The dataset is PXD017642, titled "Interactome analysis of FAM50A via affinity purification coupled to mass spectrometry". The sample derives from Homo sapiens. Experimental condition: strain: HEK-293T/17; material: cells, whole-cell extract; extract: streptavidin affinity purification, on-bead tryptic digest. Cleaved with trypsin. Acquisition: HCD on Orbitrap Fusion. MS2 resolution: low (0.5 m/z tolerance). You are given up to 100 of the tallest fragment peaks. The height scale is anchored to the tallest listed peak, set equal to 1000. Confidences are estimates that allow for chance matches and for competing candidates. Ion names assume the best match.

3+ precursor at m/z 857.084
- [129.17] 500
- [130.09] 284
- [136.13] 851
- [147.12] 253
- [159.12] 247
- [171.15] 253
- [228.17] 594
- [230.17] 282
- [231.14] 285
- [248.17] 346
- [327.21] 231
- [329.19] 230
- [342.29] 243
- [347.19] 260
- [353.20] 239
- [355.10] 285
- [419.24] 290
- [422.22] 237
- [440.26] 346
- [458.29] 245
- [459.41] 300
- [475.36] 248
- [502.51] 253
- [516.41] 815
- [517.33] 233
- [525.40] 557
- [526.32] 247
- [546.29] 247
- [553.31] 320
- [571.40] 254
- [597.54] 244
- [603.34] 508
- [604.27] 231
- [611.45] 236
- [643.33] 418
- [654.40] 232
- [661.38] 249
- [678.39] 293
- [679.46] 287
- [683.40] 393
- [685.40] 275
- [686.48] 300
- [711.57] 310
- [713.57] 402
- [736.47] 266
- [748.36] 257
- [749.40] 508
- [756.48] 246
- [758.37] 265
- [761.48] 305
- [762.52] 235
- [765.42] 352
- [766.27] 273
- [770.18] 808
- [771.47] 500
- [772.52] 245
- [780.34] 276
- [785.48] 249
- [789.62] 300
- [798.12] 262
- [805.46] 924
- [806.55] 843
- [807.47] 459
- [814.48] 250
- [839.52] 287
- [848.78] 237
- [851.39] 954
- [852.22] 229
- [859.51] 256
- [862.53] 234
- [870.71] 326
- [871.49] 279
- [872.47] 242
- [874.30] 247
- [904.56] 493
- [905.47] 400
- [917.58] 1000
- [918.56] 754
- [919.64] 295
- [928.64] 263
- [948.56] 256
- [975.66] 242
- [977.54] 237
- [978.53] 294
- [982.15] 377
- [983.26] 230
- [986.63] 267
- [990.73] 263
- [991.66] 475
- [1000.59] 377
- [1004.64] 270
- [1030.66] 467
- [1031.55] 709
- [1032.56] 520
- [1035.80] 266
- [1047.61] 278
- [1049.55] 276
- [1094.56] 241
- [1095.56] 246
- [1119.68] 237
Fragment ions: 147.12 = y1 +K, 248.17 = y2 +T, 347.19 = y3 +V, 475.36 = y4 +Q, 546.29 = y5 +A, 683.40 = y6 +H, 917.58 = y8 +FS, 1030.66 = y9 +I, 597.54 = y10^2 +Y, 654.40 = y11^2 +N, 948.56 = b8, 1049.55 = b9 +T, 525.40 = b9^2, 770.18 = b13^2, 1047.61 = b18^2, 129.17 = y1-H2O, 230.17 = y2-H2O, 458.29 = y4-NH3, 355.10 = b3-H2O, 685.40 = b6-H2O, 231.14 = a2 or y2-NH3, 136.13 = Imm-Y, 918.56 = y8+i
Rank 1: EENKSDMNTVLNYIFSHAQVTK via the M+1 peak
Confidence in the match: 85%
Competing matches: EENKSDMNTVLN(+0.98)YIFSHAQVTK, 5%
A deamidated peptide is hard to tell from a heavier isotope of the unmodified one.
PTMs: none
Matched intensity: 27%
Backbone bonds with an ion: 12 of 21
Protein: Acetyl-CoA carboxylase 1 (ACACA, Q13085)
Protein positions: 1015-1036